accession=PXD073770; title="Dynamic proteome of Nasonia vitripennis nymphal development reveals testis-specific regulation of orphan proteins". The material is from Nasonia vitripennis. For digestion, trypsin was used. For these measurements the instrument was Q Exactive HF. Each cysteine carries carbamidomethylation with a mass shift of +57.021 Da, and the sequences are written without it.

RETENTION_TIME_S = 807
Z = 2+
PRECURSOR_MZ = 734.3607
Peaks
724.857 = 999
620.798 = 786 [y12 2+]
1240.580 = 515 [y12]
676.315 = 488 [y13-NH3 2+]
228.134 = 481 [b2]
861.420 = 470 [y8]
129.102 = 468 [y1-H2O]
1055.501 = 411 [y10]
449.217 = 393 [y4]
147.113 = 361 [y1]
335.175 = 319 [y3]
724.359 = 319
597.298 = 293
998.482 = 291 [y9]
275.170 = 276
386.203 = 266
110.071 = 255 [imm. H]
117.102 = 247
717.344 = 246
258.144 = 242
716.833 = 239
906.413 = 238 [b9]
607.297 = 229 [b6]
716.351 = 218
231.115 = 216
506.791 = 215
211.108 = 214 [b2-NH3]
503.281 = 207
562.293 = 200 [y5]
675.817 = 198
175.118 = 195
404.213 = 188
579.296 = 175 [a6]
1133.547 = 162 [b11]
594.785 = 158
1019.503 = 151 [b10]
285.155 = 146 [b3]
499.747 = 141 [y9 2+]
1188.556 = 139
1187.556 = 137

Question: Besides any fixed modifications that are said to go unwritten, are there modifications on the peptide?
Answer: Modifications to report: none.

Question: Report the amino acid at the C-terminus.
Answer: Lysine, K.

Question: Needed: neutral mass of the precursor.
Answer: First m/z − 1.00728, then × 2: 1466.707 Da.

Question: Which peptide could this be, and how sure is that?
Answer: VQGQGHGNQINGMK [very high]

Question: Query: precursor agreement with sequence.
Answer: Calc. m/z 734.3597, error +1.4 ppm.

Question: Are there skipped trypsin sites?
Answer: Count: 0.